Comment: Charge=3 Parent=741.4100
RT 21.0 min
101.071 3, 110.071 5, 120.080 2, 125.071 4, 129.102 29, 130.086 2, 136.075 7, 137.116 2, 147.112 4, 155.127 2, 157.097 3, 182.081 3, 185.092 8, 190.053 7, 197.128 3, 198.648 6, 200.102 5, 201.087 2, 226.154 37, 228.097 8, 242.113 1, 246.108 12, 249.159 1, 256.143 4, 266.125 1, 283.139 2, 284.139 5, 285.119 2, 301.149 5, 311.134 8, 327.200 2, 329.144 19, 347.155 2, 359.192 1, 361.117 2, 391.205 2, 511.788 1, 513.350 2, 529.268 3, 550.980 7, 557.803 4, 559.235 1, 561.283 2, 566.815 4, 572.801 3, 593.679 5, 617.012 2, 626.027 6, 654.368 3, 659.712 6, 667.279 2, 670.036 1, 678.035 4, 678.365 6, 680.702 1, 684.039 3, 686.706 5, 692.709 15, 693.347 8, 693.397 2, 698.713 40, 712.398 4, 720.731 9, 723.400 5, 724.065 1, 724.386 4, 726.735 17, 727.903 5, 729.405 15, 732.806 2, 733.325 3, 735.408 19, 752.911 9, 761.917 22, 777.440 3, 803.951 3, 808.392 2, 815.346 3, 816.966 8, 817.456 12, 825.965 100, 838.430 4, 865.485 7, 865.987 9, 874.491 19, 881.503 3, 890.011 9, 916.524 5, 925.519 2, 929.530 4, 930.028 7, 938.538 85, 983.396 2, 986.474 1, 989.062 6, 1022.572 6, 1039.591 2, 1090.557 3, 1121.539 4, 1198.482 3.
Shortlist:
* SGTTPKPVINSTPGRTPLRDK 0.90
Explained intensity: 52%; Cleavages seen: 10 of 20; Protein match: Cell division cycle 5-like protein (CDC5L, Q99459); Residues: 427-447; Species: Homo sapiens
Identified fragments: y1-H2O = 129.102; y1-NH3 = 130.086; y1 = 147.112; PV internal = 197.128; PK internal = 226.154; b3-H2O = 228.097; b3 = 246.108; TPK internal = 327.200; b4-H2O = 329.144; b4 = 347.155; y9-NH3(2+) = 511.788; y18(3+) = 659.712; y19(3+) = 693.397; y6-NH3 = 712.398; y13(2+) = 727.903; precursor-H2O(3+) = 735.408; y14(2+) = 777.440; y15-H2O(2+) = 816.966; y15-NH3(2+) = 817.456; y15(2+) = 825.965; b9 = 881.503; y16(2+) = 890.011; y8-NH3 = 925.519; y17-H2O(2+) = 929.530; y17-NH3(2+) = 930.028; y17(2+) = 938.538; y18(2+) = 989.062; y9-NH3 = 1022.572; y9 = 1039.591

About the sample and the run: The sample was taken from Homo sapiens. Sample details: strain: HEK293; material: cells; extract: total proteome; method: SILAC labelling; fraction: 08. Protease: trypsin. Ions fragmented via HCD.